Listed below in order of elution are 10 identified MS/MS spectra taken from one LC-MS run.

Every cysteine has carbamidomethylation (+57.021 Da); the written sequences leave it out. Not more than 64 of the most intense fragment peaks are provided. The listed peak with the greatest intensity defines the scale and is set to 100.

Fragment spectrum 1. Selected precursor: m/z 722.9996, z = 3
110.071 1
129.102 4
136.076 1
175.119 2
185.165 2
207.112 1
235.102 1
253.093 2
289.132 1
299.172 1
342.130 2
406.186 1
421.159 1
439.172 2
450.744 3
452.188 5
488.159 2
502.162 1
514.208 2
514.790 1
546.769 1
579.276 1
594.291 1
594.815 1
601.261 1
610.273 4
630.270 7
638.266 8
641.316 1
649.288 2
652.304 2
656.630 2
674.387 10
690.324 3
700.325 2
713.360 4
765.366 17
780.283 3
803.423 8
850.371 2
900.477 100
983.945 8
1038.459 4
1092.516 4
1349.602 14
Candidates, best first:
- AQHDWPEDCKPESEAIVR: very likely, 90%
Error: -1.4 ppm
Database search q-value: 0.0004
Residues whose order the peaks leave open: A1-Q2, H3-D4, P6-C9, S13-V17
Peak assignments:
110.07	Imm-H
175.12	y1
253.09	int. HD
289.13	int. CK
342.13	int. PED
439.17	int. HDW
450.74	y8 2+
452.19	b4
502.16	int. PEDC
514.79	y9 2+
610.27	a5
638.27	b5
656.63	y16 3+
674.39	y6
765.37	y13 2+
803.42	y7
900.48	y8

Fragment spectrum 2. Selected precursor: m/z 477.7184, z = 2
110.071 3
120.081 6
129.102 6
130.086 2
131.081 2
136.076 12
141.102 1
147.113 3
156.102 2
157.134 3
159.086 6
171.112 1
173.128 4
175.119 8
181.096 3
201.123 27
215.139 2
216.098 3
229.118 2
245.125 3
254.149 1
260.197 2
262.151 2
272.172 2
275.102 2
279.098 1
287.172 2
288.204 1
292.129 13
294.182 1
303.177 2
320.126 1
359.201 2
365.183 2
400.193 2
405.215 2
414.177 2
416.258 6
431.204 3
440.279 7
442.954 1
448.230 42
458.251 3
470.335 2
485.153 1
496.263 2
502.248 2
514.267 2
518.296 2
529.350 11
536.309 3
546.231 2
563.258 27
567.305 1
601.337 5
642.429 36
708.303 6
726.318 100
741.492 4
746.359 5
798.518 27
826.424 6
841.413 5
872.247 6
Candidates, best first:
- DIYDWSR: near certain, 99%
Error: -2.1 ppm
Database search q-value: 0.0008
Residues whose order the peaks leave open: D1-I2
Peak assignments:
136.08	Imm-Y
175.12	y1
201.12	a2
229.12	b2
245.13	y2-NH3
262.15	y2
279.10	int. YD
431.20	y3-NH3
448.23	y3
546.23	y4-NH3
563.26	y4
708.30	y5-H2O
726.32	y5

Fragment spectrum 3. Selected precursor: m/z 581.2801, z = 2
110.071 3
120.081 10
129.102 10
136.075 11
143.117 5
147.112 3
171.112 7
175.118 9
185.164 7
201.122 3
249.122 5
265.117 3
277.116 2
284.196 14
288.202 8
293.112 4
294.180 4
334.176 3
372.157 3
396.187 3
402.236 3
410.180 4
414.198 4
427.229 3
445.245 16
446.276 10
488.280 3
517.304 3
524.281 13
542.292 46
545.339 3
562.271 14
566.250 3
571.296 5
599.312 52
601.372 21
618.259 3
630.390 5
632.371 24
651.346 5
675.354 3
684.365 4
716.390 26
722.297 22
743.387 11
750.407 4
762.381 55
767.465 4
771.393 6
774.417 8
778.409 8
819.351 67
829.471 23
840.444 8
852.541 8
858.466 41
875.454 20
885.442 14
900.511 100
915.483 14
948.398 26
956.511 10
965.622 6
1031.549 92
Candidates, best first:
- FENSLNYFK: very likely, 90%
Error: -3.9 ppm
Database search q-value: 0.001
Residues whose order the peaks leave open: F1-E2, L5-Y7
Peak assignments:
120.08	Imm-F
129.10	y1-H2O
136.08	Imm-Y
147.11	y1
249.12	a2
277.12	b2
294.18	y2
334.18	y5-NH3 2+
684.37	y5
771.39	y6
885.44	y7
Looks chimeric with: GILLYGPPGSGK, 2+, precursor 579.83. Ions: b2 171.11, b3 284.20, y6 542.29, y7 599.31, y9 875.45

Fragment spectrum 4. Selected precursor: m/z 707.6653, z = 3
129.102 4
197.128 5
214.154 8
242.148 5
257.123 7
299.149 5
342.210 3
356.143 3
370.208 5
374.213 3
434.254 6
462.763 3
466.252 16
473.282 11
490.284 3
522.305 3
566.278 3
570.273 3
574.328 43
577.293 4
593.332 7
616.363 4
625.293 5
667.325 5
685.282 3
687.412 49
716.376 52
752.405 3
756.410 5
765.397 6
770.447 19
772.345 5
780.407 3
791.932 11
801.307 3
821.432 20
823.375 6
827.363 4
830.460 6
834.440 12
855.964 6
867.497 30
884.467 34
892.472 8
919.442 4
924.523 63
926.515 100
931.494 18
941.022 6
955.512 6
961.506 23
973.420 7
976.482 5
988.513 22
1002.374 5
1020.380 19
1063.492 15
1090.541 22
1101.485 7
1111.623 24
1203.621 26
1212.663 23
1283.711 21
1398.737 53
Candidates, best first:
- MGEGLDSNTDIGPM(+15.99)ITVQAR: very likely, 90%
Error: -6.5 ppm
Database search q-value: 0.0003
Residues whose order the peaks leave open: M1-S7, N8-D10, Q18-R20
Peak assignments:
374.21	y3
434.25	y8-CH4SO 2+
466.25	y8 2+
473.28	y4
574.33	y5
687.41	y6
716.38	y13 2+
770.45	y7-CH4SO
834.44	y7
867.50	y8-CH4SO
924.52	y9-CH4SO
931.49	y8
988.51	y9
1002.37	b10-H2O
1020.38	b10

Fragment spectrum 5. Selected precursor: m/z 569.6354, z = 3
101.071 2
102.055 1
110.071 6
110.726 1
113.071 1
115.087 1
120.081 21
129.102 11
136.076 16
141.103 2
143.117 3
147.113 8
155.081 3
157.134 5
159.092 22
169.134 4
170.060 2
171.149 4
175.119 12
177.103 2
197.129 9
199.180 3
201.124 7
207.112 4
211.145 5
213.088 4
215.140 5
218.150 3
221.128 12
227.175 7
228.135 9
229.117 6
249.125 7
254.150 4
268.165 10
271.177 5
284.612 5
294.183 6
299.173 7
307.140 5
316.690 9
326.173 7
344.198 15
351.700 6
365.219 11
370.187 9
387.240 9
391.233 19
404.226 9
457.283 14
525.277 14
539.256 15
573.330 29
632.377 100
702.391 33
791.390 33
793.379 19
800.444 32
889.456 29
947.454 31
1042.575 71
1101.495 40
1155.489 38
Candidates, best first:
- AAGVQVEAYWPGLFAK: very likely, 90%
Error: +0.9 ppm
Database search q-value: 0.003
Residues whose order the peaks leave open: A1-V4, Q5-W10, G12-L13
Peak assignments:
101.07	Imm-Q
102.06	Imm-E
115.09	a2
120.08	Imm-F
129.10	y1-H2O
136.08	Imm-Y
147.11	y1
159.09	Imm-W
201.12	y2-NH3
218.15	y2
228.14	int. AGV
268.17	y5 2+
271.18	a4
299.17	b4
316.69	y6 2+
365.22	y3
632.38	y6

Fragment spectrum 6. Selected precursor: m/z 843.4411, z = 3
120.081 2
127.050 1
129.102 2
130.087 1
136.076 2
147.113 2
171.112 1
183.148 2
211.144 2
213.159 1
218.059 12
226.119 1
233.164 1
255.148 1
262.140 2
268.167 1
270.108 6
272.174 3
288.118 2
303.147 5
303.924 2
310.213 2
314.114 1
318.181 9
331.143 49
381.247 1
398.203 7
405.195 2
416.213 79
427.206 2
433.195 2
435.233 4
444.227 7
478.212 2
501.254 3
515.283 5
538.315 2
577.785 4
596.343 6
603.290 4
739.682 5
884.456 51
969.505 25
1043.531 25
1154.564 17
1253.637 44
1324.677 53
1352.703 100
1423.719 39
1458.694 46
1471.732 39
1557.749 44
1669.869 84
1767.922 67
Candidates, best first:
- CGLLFGLPIVLDTDREDVVPGDK: near certain, 99%
Error: +0.9 ppm
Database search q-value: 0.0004
Residues whose order the peaks leave open: C1-G2, G6-L7, P8-I9, L11-V18, P20-G21
Peak assignments:
120.08	Imm-F
129.10	y1-H2O
130.09	y1-NH3
147.11	y1
171.11	int. GL
183.15	int. LP-CO
211.14	int. LP
213.16	int. IV
218.06	b2
262.14	y2
268.17	int. GLP
270.11	int. PGD
303.15	a3
310.21	int. PIV
318.18	int. LFG
331.14	b3
381.25	int. GLPI
398.20	y4-H2O
416.21	y4
444.23	b4
515.28	y5
596.34	y6-H2O
884.46	y16 2+
969.51	y18 2+
1458.69	y13
1557.75	y14
1767.92	y16

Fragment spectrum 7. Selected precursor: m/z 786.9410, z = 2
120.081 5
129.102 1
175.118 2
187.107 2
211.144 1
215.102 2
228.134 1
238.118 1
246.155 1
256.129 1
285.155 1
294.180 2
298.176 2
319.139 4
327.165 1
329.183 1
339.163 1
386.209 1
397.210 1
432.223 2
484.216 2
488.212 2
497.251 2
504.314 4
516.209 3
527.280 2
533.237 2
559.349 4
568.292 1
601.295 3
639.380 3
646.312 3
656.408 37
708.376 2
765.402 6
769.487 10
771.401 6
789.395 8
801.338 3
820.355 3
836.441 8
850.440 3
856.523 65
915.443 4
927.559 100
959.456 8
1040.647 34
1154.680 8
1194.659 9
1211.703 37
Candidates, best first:
- DVFGNLASLPSLLAR: near certain, 99%
Error: +0.2 ppm
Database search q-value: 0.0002
Residues whose order the peaks leave open: D1-V2, S11-L13
Peak assignments:
120.08	Imm-F
175.12	y1
187.11	a2
211.14	int. LP
215.10	b2
228.13	int. NL
246.16	y2
285.16	int. GNL
298.18	int. SLP
319.14	int. FGN
432.22	int. FGNL
516.21	b5-NH3
533.24	b5
559.35	y5
639.38	y6-NH3
646.31	b6
656.41	y6
769.49	y7
856.52	y8
927.56	y9
1040.65	y10
1154.68	y11
1211.70	y12

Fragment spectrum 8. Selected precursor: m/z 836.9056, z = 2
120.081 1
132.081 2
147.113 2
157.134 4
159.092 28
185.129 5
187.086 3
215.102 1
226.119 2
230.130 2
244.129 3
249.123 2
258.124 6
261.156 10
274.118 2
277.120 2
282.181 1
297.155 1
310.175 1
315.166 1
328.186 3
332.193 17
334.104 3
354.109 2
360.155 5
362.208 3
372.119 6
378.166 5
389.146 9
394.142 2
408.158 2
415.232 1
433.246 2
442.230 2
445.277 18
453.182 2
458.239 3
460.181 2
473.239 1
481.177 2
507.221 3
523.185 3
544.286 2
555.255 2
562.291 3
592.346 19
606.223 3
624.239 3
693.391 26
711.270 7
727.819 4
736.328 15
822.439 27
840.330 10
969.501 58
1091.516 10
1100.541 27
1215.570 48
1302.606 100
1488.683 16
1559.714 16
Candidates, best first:
- IAWSDMFETFLANK: near certain, 99%
Error: -0.0 ppm
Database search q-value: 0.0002
Residues whose order the peaks leave open: none
Peak assignments:
120.08	Imm-F
147.11	y1
157.13	a2
159.09	Imm-W
185.13	b2
230.13	int. AW-CO
244.13	y2-NH3
249.12	int. TF
258.12	int. AW
261.16	y2
274.12	int. WS
277.12	int. FE
315.17	y3-NH3
332.19	y3
334.10	int. SDM
360.16	int. FET-H2O
362.21	int. TFL
378.17	int. FET
389.15	int. WSD
394.14	int. DMF
408.16	int. MFE
433.25	int. TFLA
445.28	y4
458.24	b4
460.18	int. AWSD
481.18	int. SDMF
523.19	int. DMFE
555.26	b5-H2O
592.35	y5
693.39	y6
736.33	y12-NH3 2+
822.44	y7
969.50	y8
1100.54	y9
1215.57	y10
1302.61	y11
1488.68	y12
1559.71	y13

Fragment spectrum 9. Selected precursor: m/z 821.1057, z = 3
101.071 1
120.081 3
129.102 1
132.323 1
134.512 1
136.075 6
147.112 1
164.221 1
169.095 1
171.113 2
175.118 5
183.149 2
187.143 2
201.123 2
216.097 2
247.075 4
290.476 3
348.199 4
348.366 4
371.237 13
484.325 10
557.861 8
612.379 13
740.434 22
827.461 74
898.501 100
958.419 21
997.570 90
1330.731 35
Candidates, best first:
- MDMGGAATVLALGYLVASQQLPVR: very likely, 90%
Error: +3.4 ppm
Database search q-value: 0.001
Residues whose order the peaks leave open: M1-D2, M3-L12, G13-L15, P22-V23
Peak assignments:
101.07	Imm-Q
136.08	Imm-Y
171.11	int. LG
175.12	y1
201.12	int. TV
216.10	int. SQ
247.08	b2
371.24	y3
484.33	y4
612.38	y5
740.43	y6
827.46	y7
898.50	y8
997.57	y9
1330.73	y12

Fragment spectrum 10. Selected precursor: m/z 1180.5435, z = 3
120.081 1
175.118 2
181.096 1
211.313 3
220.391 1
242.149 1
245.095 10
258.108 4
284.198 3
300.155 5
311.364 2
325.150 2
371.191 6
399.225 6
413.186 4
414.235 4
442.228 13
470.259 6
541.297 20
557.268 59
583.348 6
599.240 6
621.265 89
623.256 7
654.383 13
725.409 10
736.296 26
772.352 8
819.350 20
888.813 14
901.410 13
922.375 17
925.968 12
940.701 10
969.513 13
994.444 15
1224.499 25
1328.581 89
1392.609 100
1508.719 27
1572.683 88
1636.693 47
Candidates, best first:
- AADLAVLADVLDSMELEFPM(+15.99)PASSQSVDPM(+15.99)SDR: very likely, 90%
Error: -1.9 ppm
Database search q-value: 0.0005
Residues whose order the peaks leave open: A1-D3, D9-F18, P19-M20, P21-A22, S23-V27, P29-D32
Peak assignments:
120.08	Imm-F
175.12	y1
245.10	int. PM(+15.99)
258.11	b3
284.20	int. LAV
300.16	int. ADL
371.19	b4
399.23	int. DLAV
413.19	int. PM(+15.99)PA
414.24	a5
442.23	b5
541.30	b6
557.27	y5-CH4SO
621.27	y5
654.38	b7
725.41	b8
736.30	y6
1224.50	y11
1392.61	y13
1572.68	y15-CH4SO
1636.69	y15

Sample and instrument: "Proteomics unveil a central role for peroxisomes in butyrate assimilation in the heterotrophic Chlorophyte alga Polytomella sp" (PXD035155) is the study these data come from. Species sampled: Polytomella sp. SAG 198.80. The study asks which metabolic pathways let the non-photosynthetic green alga Polytomella sp. assimilate butyrate, a volatile fatty acid found in dark fermentation effluents. Cells were grown on acetate or butyrate at 1 gC/L, sampled in exponential phase and compared by label-free quantitative proteomics, with three biological replicates per carbon source. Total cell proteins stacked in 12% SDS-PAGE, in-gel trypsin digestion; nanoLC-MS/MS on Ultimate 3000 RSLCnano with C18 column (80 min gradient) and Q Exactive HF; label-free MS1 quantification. Sample details: strain: SAG 198.80; material: cells; medium: HBP medium with butyrate (1 gC/L); time: exponential growth phase. The proteins were cleaved with trypsin. Spectrometer: Q Exactive HF.